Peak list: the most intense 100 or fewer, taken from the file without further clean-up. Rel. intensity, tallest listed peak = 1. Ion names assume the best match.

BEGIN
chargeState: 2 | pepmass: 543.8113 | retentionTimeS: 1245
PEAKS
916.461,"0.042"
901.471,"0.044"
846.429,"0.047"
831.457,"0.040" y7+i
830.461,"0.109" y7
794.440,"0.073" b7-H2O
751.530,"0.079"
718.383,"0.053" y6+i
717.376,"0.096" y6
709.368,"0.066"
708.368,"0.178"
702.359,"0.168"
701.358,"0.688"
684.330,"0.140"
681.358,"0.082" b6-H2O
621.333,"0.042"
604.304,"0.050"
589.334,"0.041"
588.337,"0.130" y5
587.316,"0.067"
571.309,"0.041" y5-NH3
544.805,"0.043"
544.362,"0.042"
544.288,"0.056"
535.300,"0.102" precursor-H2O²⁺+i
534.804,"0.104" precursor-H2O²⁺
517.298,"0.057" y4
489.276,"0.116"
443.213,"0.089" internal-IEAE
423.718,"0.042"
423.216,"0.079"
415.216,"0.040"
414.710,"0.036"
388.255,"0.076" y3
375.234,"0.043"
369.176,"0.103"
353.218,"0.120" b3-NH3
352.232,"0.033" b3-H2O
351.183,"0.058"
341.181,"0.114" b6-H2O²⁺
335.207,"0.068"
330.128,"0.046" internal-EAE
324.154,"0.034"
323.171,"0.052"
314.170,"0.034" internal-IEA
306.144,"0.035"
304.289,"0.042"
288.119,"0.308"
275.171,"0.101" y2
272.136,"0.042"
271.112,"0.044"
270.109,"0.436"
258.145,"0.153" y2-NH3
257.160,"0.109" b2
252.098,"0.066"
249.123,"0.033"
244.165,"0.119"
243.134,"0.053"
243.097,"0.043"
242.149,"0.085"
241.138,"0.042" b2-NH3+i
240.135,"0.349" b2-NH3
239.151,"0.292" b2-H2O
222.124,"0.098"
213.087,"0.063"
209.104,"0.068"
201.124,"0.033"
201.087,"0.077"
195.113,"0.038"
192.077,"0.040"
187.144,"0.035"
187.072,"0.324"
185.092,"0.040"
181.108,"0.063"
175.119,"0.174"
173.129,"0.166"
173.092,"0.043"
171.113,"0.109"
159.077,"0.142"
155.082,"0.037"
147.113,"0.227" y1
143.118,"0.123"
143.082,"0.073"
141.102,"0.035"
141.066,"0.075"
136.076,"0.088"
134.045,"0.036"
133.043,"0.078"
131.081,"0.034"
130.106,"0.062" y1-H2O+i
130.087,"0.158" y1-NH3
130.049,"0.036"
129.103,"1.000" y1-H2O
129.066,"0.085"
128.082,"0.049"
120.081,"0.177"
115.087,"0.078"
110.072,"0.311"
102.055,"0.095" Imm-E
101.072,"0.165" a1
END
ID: QKIEAELQK
ID confidence: very high
Formula: C47H83N13O16
Monoisotopic mass: 1085.6081 Da
Precursor error: -0.0 ppm
Matched intensity: 39%
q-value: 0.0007
Measured neutral mass: 1085.608 Da

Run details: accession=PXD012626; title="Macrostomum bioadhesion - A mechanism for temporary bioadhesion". Sample from Macrostomum lignano. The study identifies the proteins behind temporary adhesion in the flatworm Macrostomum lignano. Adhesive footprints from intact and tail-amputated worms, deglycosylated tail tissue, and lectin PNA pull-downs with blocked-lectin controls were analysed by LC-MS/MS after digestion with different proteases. Experimental condition: strain: DV1. The digesting enzyme was trypsin. MS2 spectra: HCD, acquired on Q Exactive.